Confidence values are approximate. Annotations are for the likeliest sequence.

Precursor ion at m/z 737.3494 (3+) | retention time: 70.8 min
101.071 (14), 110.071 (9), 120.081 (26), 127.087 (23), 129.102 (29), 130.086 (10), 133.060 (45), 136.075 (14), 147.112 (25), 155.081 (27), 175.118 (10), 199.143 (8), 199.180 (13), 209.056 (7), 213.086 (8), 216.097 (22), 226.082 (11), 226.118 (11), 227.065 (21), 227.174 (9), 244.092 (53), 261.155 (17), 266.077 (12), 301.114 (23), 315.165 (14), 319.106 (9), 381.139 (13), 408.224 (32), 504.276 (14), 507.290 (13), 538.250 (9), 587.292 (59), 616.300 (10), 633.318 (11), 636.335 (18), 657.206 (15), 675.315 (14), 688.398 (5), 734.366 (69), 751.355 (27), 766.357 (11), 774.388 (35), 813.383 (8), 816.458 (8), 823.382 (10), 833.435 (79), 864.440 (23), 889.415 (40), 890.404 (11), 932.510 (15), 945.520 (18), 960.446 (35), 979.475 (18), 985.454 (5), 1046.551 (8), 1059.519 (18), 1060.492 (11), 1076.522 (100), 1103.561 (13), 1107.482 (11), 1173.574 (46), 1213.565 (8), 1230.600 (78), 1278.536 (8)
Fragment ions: y(1) +K at 147.112 | y(5) at 504.276 | y(6) +E at 633.318 | y(7) +T at 734.366 | y(8) +V at 833.435 | y(9) +V at 932.510 | y(10) +N at 1046.551 | y(11) +G at 1103.561 | b(6) at 675.315 | b(7) +V at 774.388 | b(8) +D at 889.415 | b(9) +A at 960.446 | b(10) +M[Oxidation] at 1107.482 | b(12) +GN at 1278.536 | y(1)-H2O at 129.102 | y(1)-NH3 at 130.086 | y(6)-NH3 at 616.300 | internal M[Oxidation]GN at 319.106 | immonium F at 120.081
Peptide: FADRNAVDAM[Oxidation]GNVVTETNAAK 0.90
Mods: oxidation on M10; Formula: C91H148N28O34S; Calculated monoisotopic mass: 2209.0433 Da; Precursor error: -7.7 ppm; Bonds covered: 12 of 20; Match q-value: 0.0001; Protein's organism: Vibrio cholerae; Neutral mass: 2209.026 Da

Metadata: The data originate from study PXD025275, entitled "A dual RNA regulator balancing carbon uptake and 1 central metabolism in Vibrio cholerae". This sample is of Vibrio cholerae O1 biovar El Tor str. N16961 origin. Protein cleavage by trypsin. Recorded with HCD fragmentation (instrument: Q Exactive Plus).